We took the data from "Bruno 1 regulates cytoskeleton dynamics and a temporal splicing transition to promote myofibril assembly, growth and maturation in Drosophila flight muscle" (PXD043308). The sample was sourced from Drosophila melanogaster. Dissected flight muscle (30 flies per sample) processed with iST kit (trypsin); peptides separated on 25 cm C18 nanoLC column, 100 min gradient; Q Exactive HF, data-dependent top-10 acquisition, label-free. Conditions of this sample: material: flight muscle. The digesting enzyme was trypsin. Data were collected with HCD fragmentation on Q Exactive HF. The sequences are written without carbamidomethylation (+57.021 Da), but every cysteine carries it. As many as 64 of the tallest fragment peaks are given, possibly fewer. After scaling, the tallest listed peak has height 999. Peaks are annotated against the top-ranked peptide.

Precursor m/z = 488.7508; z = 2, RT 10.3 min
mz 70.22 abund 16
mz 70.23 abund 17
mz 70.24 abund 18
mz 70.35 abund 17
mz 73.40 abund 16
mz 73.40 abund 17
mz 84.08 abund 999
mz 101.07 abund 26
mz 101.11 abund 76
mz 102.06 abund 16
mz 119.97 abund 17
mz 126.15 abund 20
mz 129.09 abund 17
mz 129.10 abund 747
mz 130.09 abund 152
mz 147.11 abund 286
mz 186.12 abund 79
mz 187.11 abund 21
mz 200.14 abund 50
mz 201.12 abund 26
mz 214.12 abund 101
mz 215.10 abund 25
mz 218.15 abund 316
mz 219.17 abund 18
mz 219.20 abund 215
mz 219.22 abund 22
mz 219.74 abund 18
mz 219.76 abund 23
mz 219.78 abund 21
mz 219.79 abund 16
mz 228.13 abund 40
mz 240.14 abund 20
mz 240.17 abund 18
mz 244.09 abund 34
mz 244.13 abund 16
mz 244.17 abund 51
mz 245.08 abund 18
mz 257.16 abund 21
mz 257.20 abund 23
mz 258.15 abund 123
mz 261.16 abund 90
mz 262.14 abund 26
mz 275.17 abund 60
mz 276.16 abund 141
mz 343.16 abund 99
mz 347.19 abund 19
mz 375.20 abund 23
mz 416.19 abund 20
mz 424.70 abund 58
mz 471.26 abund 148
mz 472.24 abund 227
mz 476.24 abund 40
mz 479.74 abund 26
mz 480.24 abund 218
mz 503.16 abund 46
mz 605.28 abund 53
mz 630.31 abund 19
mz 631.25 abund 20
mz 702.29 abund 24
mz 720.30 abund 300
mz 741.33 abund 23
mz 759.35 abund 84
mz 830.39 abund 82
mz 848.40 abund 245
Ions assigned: 84.08 -> immonium K-NH3 | 129.10 -> y1-H2O | 218.15 -> y2 | 720.30 -> y6 | 147.11 -> y1 | 848.40 -> y7 | 480.24 -> p-NH3(2+) | 130.09 -> y1-NH3 | 759.35 -> b6 | 830.39 -> b7 | 101.11 -> a1 | 424.70 -> y7(2+) | 605.28 -> y5 | 200.14 -> y2-H2O | 503.16 -> DEEE internal | 476.24 -> y4 | 201.12 -> y2-NH3 | 479.74 -> p-H2O(2+) | 702.29 -> y6-H2O | 257.20 -> b2 | 741.33 -> b6-H2O | 416.19 -> y7-NH3(2+) | 347.19 -> y3 | 630.31 -> b5 | 240.17 -> b2-NH3 | 102.06 -> immonium E
Peptide matches: {"KKDEEEAK": "99%"}
Molecular formula: C40H69N11O17
Theoretical neutral mass: 975.4873 Da
Mass error: -0.2 ppm
Matched intensity: 68%
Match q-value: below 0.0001
Source protein: Calreticulin (Calr, P29413)
Species: Drosophila melanogaster
Residues the ladder does not order: none